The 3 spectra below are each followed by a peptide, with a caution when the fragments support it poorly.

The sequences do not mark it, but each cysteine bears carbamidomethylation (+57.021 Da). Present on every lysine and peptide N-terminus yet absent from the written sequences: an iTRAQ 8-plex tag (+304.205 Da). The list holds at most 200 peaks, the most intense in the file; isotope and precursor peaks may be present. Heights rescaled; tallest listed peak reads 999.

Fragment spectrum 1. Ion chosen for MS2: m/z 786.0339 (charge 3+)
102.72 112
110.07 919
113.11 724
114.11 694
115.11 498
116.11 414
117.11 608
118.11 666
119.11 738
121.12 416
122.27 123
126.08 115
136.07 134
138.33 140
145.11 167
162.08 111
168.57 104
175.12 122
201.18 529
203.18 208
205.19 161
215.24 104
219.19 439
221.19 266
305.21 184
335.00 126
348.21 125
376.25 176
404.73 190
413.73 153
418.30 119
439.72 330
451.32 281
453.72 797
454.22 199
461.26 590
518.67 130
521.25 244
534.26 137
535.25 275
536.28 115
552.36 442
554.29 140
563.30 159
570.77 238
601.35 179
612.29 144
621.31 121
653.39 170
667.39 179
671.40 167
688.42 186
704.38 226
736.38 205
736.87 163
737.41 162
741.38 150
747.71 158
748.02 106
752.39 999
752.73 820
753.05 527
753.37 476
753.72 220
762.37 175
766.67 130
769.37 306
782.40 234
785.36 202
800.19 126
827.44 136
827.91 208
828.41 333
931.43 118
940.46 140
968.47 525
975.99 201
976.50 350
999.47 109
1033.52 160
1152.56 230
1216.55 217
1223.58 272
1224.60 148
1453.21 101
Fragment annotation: {"451.32": "y1+ +K", "552.36": "y2+ +T", "667.39": "y3+ +D", "782.40": "y4+ +D", "968.47": "y6+ +GE", "1216.55": "y8+ +TM[Oxidation]", "769.37": "b4+", "453.72": "b5++ +H", "535.25": "b6++ +Y", "570.77": "b7++ +A", "1152.56": "y8-CH4SO+", "461.26": "b2-H3PO4+", "671.40": "b4-H3PO4+", "404.73": "b5-H3PO4++", "1223.58": "b8-H2O+", "612.29": "b8-H2O++", "741.38": "a4+", "753.37": "parent-H3PO4+++", "110.07": "H immonium", "136.07": "Y immonium", "305.21": "cleaved tag", "113.11": "reporter ion", "114.11": "reporter ion", "115.11": "reporter ion", "116.11": "reporter ion", "117.11": "reporter ion", "118.11": "reporter ion", "119.11": "reporter ion", "121.12": "reporter ion"}
Shortlist: {"SS[Phospho]PIHYATM[Oxidation]GEDDTK": "fair, 75%", "S[Phospho]SPIHYATM[Oxidation]GEDDTK": "speculative, 25%"}

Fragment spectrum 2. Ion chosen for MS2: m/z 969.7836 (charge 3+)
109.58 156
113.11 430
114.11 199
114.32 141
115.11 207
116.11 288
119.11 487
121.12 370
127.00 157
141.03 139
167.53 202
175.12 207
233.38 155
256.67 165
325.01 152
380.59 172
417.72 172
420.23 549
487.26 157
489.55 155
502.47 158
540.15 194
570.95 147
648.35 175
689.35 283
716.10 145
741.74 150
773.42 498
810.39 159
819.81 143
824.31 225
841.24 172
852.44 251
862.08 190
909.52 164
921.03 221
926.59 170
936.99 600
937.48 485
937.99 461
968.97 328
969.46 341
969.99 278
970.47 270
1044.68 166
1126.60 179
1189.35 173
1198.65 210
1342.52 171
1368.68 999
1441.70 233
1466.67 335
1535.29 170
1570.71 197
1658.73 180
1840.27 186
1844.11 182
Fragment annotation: {"175.12": "y1+ +R", "773.42": "y9+", "1466.67": "y16+", "420.23": "b1+ +D", "852.44": "b5+", "1441.70": "b10+", "1368.68": "y16-H3PO4+", "113.11": "reporter ion", "114.11": "reporter ion", "115.11": "reporter ion", "116.11": "reporter ion", "119.11": "reporter ion", "121.12": "reporter ion"}
Shortlist: {"DPATYM[Oxidation]EDVVPASDGS[Phospho]VGALATGGAR": "speculative, 30%", "DPATYM[Oxidation]EDVVPAS[Phospho]DGSVGALATGGAR": "speculative, 30%"}

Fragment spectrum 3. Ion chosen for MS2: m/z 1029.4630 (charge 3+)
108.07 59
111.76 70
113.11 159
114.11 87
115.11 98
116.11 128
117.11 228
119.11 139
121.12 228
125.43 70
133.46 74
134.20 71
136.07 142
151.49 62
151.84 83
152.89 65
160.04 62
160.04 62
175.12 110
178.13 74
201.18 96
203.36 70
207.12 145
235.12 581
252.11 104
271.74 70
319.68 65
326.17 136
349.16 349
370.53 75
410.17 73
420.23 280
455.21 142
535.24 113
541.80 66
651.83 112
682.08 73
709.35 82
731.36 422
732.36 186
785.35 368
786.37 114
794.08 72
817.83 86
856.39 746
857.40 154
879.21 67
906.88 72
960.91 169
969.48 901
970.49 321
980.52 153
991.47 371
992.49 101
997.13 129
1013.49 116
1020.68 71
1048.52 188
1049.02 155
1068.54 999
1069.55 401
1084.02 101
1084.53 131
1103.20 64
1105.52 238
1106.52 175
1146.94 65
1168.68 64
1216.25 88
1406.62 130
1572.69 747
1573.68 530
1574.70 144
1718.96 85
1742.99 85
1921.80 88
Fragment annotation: {"175.12": "y1+ +R", "535.24": "y5+", "731.36": "y7+ +PV", "991.47": "y9+ +PY", "1105.52": "y10+ +N", "1406.62": "y13+ +GED", "420.23": "b1+ +D", "785.35": "b4+ +YSD", "856.39": "b5+ +A", "969.48": "b6+ +I", "1068.54": "b7+ +V", "651.83": "b9++ +PH", "1572.69": "y15-H3PO4+", "960.91": "y18-H3PO4++", "207.12": "internal-PH-CO", "235.12": "internal-PH", "252.11": "internal-HN", "349.16": "internal-PHN", "136.07": "Y immonium", "113.11": "reporter ion", "114.11": "reporter ion", "115.11": "reporter ion", "116.11": "reporter ion", "117.11": "reporter ion", "119.11": "reporter ion", "121.12": "reporter ion", "857.40": "b5+ isotope", "970.49": "b6+ isotope", "1069.55": "b7+ isotope", "1106.52": "y10+ isotope", "1573.68": "y15-H3PO4+ isotope"}
Shortlist: {"DYSDAIVPHNPS[Phospho]GEDNPYPVGSSER": "firm, 99%"}
Formula: C122[13C]7H193N35[15N]O50P
Calculated monoisotopic mass: 3085.3609 Da
Error: +2.0 ppm
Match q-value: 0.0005

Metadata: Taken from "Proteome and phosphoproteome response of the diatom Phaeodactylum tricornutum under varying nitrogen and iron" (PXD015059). The biological material was derived from Phaeodactylum tricornutum. Trypsin digestion, iTRAQ 8-plex labelling, fractionation, IMAC phosphopeptide enrichment for phospho runs, LC-MS/MS on LTQ Orbitrap Velos or Velos Pro. Protein digestion was performed with trypsin. The experiment used LTQ Orbitrap Velos as its mass spectrometer.